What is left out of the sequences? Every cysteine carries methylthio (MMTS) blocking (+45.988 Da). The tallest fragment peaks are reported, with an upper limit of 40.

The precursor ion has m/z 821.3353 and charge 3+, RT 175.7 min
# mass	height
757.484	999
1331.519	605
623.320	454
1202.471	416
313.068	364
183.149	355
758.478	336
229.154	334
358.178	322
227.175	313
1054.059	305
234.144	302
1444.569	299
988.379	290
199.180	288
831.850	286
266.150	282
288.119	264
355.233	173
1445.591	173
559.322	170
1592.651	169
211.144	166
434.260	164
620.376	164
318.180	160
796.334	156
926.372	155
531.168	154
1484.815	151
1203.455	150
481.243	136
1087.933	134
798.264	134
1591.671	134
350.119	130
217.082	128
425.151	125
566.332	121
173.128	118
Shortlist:
1. TGESLCYAFIEFEKEEDCEK | 90%
Modifications: only the fixed ones; Formula: C105H156N22O38S4; Monoisotopic mass: 2460.9834 Da; Precursor error: +0.3 ppm; Cleavages seen: 9 of 19; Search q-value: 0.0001; Taxon: Homo sapiens; Measured neutral mass: 2460.984 Da; Order not fixed by the main ion series: T1-E3, S4-Y7, F12-E13, E15-D17, C18-K20
Peak assignments:
m/z 288.119: b3
m/z 350.119: internal SLC
m/z 425.151: y3
m/z 796.334: y12^2
m/z 798.264: y6
m/z 831.850: y13^2
m/z 926.372: y7
m/z 1087.933: y17^2
m/z 1202.471: y9
m/z 1331.519: y10
m/z 1444.569: y11
m/z 1591.671: y12

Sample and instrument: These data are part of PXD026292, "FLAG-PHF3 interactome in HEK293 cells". Material from Homo sapiens was analysed. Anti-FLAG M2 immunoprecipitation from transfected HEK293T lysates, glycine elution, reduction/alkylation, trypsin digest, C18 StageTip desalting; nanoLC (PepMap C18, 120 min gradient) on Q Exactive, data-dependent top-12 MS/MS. Experimental condition: strain: HEK293T; material: cells (anti-FLAG immunoprecipitate); time: 48 h after transfection; extract: glycine eluate, trypsin digest. Peptides were generated by digestion with trypsin. Data were collected with HCD fragmentation on Q Exactive.